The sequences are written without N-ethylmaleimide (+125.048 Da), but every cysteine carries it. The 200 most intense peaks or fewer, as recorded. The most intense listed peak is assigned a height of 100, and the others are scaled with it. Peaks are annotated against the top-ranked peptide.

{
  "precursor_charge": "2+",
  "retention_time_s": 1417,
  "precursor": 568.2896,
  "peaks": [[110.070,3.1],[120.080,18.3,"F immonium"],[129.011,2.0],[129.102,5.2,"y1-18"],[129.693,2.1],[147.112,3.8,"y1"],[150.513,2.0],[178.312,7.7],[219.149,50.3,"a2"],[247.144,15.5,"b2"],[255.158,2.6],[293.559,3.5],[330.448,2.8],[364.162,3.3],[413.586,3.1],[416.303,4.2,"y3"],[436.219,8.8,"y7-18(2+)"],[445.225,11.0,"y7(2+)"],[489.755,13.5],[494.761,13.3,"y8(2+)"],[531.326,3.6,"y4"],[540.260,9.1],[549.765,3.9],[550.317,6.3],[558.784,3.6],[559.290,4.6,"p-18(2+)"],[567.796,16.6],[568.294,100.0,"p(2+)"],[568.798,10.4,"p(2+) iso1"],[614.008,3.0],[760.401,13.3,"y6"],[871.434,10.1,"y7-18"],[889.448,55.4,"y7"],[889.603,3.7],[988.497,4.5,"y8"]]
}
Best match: FVENDDRIK
Assignment confidence: 99%
Molecular formula: C49H78N14O17
Precursor error: -2.0 ppm
Intensity explained: 78%
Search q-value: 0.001
Precursor neutral mass: 1134.565 Da
Residues the ladder does not order: N4-D5, R7-I8

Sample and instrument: The study's record names Yarrowia lipolytica and Rhodotorula toruloides. Recorded for this sample: strain: IFO0880; material: cells; method: label-free data-dependent acquisition, Orbitrap Fusion Lumos. Proteolysis: trypsin. Fragmentation by HCD.